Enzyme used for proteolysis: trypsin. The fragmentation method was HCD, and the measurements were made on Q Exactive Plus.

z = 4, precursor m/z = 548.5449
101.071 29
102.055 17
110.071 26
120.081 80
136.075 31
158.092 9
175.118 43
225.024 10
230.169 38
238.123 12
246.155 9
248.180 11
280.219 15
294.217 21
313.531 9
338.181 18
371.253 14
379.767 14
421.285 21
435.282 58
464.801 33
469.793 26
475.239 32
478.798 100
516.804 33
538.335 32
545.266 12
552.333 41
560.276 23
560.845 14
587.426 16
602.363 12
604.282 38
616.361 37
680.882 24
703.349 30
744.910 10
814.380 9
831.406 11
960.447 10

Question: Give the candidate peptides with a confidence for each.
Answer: (+229.16)-K(+229.16)PGQSFQEQVEHYR, secure

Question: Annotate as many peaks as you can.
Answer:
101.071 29 Q immonium
102.055 17 E immonium
110.071 26 H immonium
120.081 80 F immonium
136.075 31 Y immonium
158.092 9 y1-NH3
175.118 43 y1
225.024 10 unknown
230.169 38 cleaved tag
238.123 12 y3++
246.155 9 unknown
248.180 11 unknown
280.219 15 unknown
294.217 21 b1++
313.531 9 unknown
338.181 18 y2
371.253 14 b3++
379.767 14 unknown
421.285 21 unknown
435.282 58 b4++
464.801 33 unknown
469.793 26 b5-H2O++
475.239 32 y3
478.798 100 b5++
516.804 33 unknown
538.335 32 unknown
545.266 12 unknown
552.333 41 b6++
560.276 23 unknown
560.845 14 unknown
587.426 16 b1
602.363 12 unknown
604.282 38 y4
616.361 37 b7++
680.882 24 b8++
703.349 30 y5
744.910 10 b9++
814.380 9 y6-NH3
831.406 11 y6
960.447 10 y7

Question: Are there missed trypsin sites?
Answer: There are none.

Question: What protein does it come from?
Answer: U2 snRNP-associated SURP motif-containing protein (U2surp, Q6NV83), residues 866 to 879.